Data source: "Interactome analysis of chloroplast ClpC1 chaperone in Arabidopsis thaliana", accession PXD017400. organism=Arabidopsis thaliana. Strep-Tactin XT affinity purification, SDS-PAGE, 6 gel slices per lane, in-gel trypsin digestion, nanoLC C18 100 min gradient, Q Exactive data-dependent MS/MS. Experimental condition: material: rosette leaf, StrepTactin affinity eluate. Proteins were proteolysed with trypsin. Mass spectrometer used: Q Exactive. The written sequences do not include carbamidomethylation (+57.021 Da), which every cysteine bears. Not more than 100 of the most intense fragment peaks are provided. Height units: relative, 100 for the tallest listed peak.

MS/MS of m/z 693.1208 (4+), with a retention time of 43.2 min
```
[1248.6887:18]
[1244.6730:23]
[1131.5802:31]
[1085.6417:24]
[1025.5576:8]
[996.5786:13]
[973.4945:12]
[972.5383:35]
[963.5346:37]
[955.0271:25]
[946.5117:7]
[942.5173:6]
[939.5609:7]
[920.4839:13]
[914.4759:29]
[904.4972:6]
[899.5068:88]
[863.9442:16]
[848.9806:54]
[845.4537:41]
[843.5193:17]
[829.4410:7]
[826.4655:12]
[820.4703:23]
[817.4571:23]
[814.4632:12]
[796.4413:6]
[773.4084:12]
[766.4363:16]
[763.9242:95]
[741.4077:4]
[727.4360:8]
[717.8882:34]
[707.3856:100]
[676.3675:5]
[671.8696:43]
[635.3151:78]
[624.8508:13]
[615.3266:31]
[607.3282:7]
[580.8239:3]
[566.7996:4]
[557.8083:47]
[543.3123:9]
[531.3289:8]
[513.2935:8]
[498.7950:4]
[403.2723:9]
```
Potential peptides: {"ISLKDGLSQTYEWYLENVVQKKQ": "secure"}
Formula: C126H197N31O39
Theoretical neutral mass: 2768.4385 Da
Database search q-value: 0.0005
Stretches of unproven order: I1-L7, Y11-E12, N17-V19, K21-Q23
Labelled peaks:
y3: 403.2723
y4: 531.3289
y7: 843.5193
y8: 972.5383
y9: 1085.6417
y9++: 543.3123
y10: 1248.6887
y10++: 624.8508
y11++: 717.8882
y13++: 863.9442
y14++: 914.4759
b7: 727.4360
b8: 814.4632
b9: 942.5173
y7-NH3: 826.4655
y12-H2O++: 773.4084
b8-H2O: 796.4413
b10-H2O: 1025.5576
b10-H2O++: 513.2935